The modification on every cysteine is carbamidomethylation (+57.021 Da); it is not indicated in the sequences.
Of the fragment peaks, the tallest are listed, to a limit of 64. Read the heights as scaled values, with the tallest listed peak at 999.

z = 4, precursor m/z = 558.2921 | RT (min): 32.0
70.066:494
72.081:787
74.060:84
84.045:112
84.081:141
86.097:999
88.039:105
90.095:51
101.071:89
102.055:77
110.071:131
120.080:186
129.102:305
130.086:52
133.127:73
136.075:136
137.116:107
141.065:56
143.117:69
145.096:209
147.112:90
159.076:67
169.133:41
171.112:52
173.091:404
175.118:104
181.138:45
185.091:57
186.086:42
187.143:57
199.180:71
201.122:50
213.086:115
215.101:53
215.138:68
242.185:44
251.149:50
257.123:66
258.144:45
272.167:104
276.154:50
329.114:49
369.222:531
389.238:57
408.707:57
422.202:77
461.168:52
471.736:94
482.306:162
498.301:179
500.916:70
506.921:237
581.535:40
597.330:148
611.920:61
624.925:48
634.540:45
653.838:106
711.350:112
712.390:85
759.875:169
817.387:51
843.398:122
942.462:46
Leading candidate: LKGGAAVDPDSGLEHSAHVLEK, fairly high
Modified residues: none; Elemental formula: C96H156N28O33; Matched intensity: 60%; Cleavages seen: 9 of 21; Protein: Poly [ADP-ribose] polymerase 1 (PARP1, P09874); Neutral mass: 2229.139 Da
Assigned peaks:
70.066:494 <Imm-P>
72.081:787 <Imm-V>
74.060:84 <y1^2>
84.045:112 <Imm-E-H2O>
84.081:141 <Imm-K-NH3>
86.097:999 <Imm-L/I>
88.039:105 <Imm-D>
90.095:51 <none>
101.071:89 <none>
102.055:77 <Imm-E>
110.071:131 <Imm-H>
120.080:186 <none>
129.102:305 <y1-H2O>
130.086:52 <y1-NH3>
133.127:73 <none>
136.075:136 <none>
137.116:107 <none>
141.065:56 <SA-H2O internal>
143.117:69 <AV-CO internal>
145.096:209 <none>
147.112:90 <y1>
159.076:67 <SA internal>
169.133:41 <none>
171.112:52 <AV internal>
173.091:404 <none>
175.118:104 <none>
181.138:45 <none>
185.091:57 <DP-CO internal>
186.086:42 <GGA internal>
187.143:57 <none>
199.180:71 <none>
201.122:50 <none>
213.086:115 <DP internal>
215.101:53 <VD internal>
215.138:68 <none>
242.185:44 <b2>
251.149:50 <none>
257.123:66 <GGAA internal>
258.144:45 <y2-H2O>
272.167:104 <none>
276.154:50 <y2>
329.114:49 <none>
369.222:531 <none>
389.238:57 <y3>
408.707:57 <none>
422.202:77 <none>
461.168:52 <none>
471.736:94 <none>
482.306:162 <none>
498.301:179 <b6>
500.916:70 <none>
506.921:237 <y14^3>
581.535:40 <none>
597.330:148 <none>
611.920:61 <none>
624.925:48 <none>
634.540:45 <none>
653.838:106 <y12^2>
711.350:112 <y13^2>
712.390:85 <b8>
759.875:169 <y14^2>
817.387:51 <y15^2>
843.398:122 <none>
942.462:46 <none>

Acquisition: Sample from Homo sapiens. Conditions of this sample: strain: U2OS; material: cells; method: SILAC labelling, Q Exactive. Precursor fragmentation: HCD.